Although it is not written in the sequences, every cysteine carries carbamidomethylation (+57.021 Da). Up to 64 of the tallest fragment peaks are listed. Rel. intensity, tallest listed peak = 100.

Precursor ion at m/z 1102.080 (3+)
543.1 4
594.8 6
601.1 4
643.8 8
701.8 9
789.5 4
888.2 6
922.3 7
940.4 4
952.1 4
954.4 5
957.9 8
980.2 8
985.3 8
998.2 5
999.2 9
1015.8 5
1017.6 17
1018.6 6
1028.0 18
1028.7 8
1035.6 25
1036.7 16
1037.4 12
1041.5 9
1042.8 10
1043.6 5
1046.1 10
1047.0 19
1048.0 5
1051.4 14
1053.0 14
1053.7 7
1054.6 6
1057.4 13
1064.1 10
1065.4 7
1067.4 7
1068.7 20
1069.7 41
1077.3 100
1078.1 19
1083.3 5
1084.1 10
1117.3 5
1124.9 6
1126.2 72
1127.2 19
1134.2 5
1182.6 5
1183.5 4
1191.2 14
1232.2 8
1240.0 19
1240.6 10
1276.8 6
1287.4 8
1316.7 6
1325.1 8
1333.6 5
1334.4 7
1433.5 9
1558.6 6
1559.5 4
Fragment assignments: nothing assigned
Best match: unidentified
Measured neutral mass: 3303.218 Da

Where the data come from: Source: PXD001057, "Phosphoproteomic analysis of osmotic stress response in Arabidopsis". Derived from Arabidopsis thaliana. Sample details: strain: Columbia-0; genotype: wild type; time: 10 d growth, 5 min treatment; medium: modified Murashige and Skoog liquid medium with 1% sucrose; extract: soluble fraction, phosphopeptides enriched by TiO2; fraction: SCX fraction 6. Instrument = LTQ Orbitrap. Low-resolution MS/MS; allow 0.5 m/z on fragment masses.